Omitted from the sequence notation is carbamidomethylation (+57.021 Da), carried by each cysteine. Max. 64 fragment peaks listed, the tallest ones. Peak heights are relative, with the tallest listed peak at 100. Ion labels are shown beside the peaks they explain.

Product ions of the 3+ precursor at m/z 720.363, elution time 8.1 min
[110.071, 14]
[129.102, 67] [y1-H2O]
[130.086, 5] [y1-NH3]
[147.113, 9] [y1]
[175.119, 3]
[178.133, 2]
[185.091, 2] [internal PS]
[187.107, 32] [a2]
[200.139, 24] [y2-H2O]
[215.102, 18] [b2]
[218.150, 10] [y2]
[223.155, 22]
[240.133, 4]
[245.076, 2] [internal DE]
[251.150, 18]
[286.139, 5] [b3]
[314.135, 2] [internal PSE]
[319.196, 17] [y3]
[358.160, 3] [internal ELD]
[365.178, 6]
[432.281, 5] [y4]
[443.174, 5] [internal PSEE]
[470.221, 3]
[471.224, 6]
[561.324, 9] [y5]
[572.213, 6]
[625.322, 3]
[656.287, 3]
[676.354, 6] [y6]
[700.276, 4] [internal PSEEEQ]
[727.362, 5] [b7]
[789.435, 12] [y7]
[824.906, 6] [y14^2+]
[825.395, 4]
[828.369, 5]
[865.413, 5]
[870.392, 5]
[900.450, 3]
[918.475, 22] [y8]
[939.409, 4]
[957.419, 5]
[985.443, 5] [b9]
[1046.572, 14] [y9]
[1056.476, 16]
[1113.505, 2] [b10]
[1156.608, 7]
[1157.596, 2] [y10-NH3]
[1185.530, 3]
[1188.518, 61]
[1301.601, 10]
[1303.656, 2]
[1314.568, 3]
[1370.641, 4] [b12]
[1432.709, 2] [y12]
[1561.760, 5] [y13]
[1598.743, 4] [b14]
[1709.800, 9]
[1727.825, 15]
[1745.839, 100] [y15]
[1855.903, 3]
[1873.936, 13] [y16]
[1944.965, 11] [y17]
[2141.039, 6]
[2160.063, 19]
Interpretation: DVAKPSEEEQKELDEITAK - 0.99
Mods: none | Chemical formula: C91H151N23O37 | Intensity explained: 61% | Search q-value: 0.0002 | Measured neutral mass: 2158.067 Da | Residues the ladder does not order: D1-V2

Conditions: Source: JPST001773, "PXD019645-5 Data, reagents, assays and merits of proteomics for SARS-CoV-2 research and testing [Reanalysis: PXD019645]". Digest: trypsin. For these measurements the instrument was Orbitrap Fusion Lumos.